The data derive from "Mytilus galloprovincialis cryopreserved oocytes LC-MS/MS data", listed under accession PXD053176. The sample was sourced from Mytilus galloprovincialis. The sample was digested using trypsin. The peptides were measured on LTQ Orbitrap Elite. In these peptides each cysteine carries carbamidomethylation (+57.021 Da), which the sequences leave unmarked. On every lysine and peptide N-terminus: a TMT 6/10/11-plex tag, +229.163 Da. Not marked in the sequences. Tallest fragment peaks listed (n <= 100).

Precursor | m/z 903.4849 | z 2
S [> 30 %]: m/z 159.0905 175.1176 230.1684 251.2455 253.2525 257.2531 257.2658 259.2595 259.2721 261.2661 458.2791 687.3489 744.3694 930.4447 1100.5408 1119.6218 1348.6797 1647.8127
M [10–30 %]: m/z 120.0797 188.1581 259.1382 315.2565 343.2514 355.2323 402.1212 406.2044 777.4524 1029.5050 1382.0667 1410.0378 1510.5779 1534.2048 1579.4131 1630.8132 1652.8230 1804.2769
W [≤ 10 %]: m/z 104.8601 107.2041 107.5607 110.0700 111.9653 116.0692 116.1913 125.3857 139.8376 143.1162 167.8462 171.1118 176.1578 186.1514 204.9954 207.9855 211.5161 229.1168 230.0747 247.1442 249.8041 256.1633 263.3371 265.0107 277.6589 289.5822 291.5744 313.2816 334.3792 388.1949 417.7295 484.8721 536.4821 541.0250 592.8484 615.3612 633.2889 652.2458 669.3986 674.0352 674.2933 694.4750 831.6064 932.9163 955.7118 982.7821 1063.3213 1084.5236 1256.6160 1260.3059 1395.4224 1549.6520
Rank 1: LDNDGWVALAVFTR, probability 99%
Precursor error: -6.8 ppm
Share of listed intensity explained: 42%
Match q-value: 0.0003
From protein: Lupus La protein (MGAL_10B084019, A0A8B6G660)
Protein positions: 82-95
Taxon: Mytilus galloprovincialis
Precursor neutral mass: 1804.955 Da
Residues the ladder does not order: N3-D4, L9-T13
Explained peaks: 175.1176 -> y1, 777.4524 -> y7, 1119.6218 -> y10, 1348.6797 -> y12, 343.2514 -> b1, 458.2791 -> b2, 687.3489 -> b4, 744.3694 -> b5, 930.4447 -> b6, 1029.5050 -> b7, 1100.5408 -> b8, 259.1382 -> y2-NH3, 406.2044 -> y3-NH3, 315.2565 -> a1, 256.1633 -> internal ALA, 355.2323 -> internal VALA, 402.1212 -> internal DNDG, 120.0797 -> imm(F), 159.0905 -> imm(W), 230.1684 -> whole tag